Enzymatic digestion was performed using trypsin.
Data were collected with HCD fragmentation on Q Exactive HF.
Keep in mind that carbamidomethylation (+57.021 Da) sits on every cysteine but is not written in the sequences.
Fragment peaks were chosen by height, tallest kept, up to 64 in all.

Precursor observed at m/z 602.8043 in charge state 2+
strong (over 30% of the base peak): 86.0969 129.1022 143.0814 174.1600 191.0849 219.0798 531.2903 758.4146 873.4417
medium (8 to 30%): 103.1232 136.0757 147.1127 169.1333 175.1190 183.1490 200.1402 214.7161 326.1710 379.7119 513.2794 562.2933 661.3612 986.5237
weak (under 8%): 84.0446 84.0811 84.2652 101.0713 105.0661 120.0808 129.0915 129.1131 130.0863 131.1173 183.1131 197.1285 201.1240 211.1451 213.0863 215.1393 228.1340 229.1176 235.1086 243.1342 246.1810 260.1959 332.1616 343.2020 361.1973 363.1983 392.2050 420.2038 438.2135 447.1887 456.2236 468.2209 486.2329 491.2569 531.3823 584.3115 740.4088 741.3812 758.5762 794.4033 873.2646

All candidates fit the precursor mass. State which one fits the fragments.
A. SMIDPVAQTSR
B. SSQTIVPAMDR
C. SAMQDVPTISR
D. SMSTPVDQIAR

The answer is A, SMIDPVAQTSR. Number of matched b and y ions: 12 for A, 1 for B, 1 for C and 3 for D.

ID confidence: confident, 99%
Fragment assignments: 175.1190 y1, 363.1983 y3, 491.2569 y4, 562.2933 y5, 661.3612 y6, 758.4146 y7, 379.7119 y7(2+), 873.4417 y8, 986.5237 y9, 219.0798 b2, 332.1616 b3, 447.1887 b4, 740.4088 y7-H2O, 741.3812 y7-NH3, 191.0849 a2, 169.1333 internal-PV-CO, 197.1285 internal-PV, 201.1240 internal-ID-CO, 213.0863 internal-DP, 229.1176 internal-ID, 326.1710 internal-IDP, 84.0446 immonium Q-NH3, 86.0969 immonium L/I, 101.0713 immonium Q, 129.1131 immonium R